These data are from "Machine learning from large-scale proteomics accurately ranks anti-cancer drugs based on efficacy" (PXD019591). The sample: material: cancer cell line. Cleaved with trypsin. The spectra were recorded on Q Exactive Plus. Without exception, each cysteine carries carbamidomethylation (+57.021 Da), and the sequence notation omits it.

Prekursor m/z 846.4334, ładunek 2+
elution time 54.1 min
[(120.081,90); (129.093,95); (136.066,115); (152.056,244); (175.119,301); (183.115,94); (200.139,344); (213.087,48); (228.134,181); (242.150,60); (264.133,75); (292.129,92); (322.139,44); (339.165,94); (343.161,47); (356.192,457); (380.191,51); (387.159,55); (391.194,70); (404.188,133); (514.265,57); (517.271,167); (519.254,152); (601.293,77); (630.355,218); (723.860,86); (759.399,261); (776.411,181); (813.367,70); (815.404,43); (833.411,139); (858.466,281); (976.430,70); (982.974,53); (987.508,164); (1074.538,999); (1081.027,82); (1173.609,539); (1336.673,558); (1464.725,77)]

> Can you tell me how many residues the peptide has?
Length: 14 residues.

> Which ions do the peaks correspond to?
175.119: y1, 200.139: a2, 228.134: b2, 242.150: LQ internal, 264.133: QY-28 internal, 292.129: QY internal, 339.165: b3-17, 343.161: IND internal, 356.192: b3, 387.159: y3-17, 391.194: QYV internal, 404.188: y3, 517.271: y4, 519.254: b4, 601.293: b5-17, 630.355: y5, 723.860: y12-18(2+), 759.399: y6, 858.466: y7, 987.508: y8, 1074.538: y9, 1173.609: y10, 1336.673: y11, 1464.725: y12

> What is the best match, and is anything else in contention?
{"NLQYVSEVEIINDR": "99%"}

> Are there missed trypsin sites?
Missed sites: 0.